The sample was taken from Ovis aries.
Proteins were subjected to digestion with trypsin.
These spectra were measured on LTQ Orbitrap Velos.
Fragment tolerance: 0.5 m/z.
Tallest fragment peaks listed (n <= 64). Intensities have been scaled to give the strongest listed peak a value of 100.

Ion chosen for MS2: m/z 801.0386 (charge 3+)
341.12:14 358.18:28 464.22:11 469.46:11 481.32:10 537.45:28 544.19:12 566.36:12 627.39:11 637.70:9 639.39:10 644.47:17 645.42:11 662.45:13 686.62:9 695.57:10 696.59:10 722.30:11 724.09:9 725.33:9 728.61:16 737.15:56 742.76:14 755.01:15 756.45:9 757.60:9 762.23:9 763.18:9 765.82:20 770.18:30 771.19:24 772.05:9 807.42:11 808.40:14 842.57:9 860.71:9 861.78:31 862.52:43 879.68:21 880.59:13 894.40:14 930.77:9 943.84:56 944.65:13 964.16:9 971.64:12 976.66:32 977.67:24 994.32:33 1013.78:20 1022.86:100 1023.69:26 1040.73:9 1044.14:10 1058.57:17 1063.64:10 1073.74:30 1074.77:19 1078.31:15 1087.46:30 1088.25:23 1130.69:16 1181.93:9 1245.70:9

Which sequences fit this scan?
NNEGTYYSPTGSGPPPSGSHVAPK
Confidence: 99%

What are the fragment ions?
358.18: b3; 537.45: y11^2; 627.39: b12-H2O^2; 695.57: y7; 737.15: y16^2; 762.23: b15^2; 842.57: b7; 861.78: y18^2; 879.68: y9; 880.59: y9 M+1; 943.84: y19^2; 976.66: y10; 977.67: y10 M+1; 994.32: y20^2; 1022.86: y21^2; 1044.14: b21^2; 1073.74: y11; 1074.77: y11 M+1; 1087.46: y22^2; 1130.69: y12

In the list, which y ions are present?
y7, y9, y10, y11, y12, y16, y18, y19, y20, y21 and y22.

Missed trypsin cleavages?
None.

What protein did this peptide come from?
Ceruloplasmin (CP, Q9XT27), residues 485 to 508; number of other genes with the same peptide: 1.

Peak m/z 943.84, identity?
Peak m/z 943.84 -> y19^2: the last 19 residues (YYSPTGSGPPPSGSHVAPK), charge 2+.